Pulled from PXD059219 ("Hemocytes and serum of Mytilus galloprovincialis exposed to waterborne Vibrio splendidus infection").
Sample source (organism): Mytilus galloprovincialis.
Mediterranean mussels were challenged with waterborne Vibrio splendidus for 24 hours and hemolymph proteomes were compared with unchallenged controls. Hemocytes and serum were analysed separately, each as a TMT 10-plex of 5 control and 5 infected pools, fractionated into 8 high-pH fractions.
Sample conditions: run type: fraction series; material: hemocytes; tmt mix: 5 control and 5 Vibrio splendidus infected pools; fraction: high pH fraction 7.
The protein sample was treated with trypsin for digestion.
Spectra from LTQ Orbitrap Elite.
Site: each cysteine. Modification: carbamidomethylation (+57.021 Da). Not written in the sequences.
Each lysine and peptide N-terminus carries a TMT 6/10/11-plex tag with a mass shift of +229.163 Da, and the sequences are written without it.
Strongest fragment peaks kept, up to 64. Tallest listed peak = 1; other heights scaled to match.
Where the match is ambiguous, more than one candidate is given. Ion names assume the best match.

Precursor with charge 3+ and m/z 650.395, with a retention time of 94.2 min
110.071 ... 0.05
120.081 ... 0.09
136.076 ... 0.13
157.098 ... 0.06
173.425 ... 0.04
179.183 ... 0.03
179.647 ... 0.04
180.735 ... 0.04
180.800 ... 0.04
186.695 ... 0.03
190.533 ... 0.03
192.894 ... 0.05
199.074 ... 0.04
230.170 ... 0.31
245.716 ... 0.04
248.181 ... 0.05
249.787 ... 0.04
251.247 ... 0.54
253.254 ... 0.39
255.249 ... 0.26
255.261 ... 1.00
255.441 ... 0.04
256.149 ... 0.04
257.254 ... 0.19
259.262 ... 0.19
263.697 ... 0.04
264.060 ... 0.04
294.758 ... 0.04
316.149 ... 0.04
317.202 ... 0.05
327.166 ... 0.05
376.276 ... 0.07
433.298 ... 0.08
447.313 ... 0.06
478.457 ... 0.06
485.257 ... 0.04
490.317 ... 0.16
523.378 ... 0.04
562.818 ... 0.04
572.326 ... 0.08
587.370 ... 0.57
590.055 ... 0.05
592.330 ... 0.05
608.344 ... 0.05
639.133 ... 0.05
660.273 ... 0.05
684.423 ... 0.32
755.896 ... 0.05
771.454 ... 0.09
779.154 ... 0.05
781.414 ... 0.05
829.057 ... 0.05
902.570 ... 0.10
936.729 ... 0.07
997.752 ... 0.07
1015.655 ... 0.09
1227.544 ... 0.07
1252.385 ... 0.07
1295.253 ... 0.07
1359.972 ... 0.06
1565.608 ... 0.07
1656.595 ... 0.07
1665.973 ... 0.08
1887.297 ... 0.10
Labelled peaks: y1 376.276; y2 433.298; y3 490.317; y4 587.370; y5 684.423; y6 771.454; b4 902.570; b5 1015.655; int DVT 316.149; imm(Y) 136.076; tag ion 230.170
Likeliest peptide: KDVTLYSPPGGK
Estimated probability: 99%
Formula: C81[13C]12H152N17[15N]3O24; Calculated mass: 1948.1602 Da; Share of listed intensity explained: 28%; Bonds covered: 8 of 11; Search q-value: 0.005; Protein match: Uncharacterized protein (MGAL_10B076574, A0A8B6EUD6); Observed mass: 1948.163 Da